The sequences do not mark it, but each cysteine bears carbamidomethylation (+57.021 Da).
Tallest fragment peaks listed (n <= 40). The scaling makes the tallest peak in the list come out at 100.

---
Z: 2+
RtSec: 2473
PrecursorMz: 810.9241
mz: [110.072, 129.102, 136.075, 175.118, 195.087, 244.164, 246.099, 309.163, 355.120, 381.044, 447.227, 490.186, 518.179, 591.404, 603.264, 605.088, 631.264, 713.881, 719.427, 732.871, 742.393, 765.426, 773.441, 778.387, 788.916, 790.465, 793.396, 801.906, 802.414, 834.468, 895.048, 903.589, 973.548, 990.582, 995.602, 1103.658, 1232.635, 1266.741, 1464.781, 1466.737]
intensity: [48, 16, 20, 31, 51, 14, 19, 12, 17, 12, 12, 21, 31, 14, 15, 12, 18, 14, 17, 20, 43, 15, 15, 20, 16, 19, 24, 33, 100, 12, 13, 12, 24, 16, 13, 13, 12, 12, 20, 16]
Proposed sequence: HGCYLTVAAIFRGR
Reliability: 0.99
Modifications: only the fixed ones | Calculated monoisotopic mass: 1619.8355 Da | Error: -1.1 ppm | Explained intensity: 60% | Bond coverage: 8 of 13
Annotation:
ion	m/z
parent-NH3++	802.414
b2	195.087
immonium H	110.072
y13++	742.393
b4	518.179
y1	175.118
y9-NH3	973.548
a4	490.186
immonium Y	136.075
y7	790.465
b5	631.264
y6	719.427
b3	355.120
y9	990.582
a5	603.264
y7-NH3	773.441
y12++	713.881
y10	1103.658

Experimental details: Experimental condition: run type: standard. The data were collected using HCD fragmentation. Origin: chemical peptide synthesis.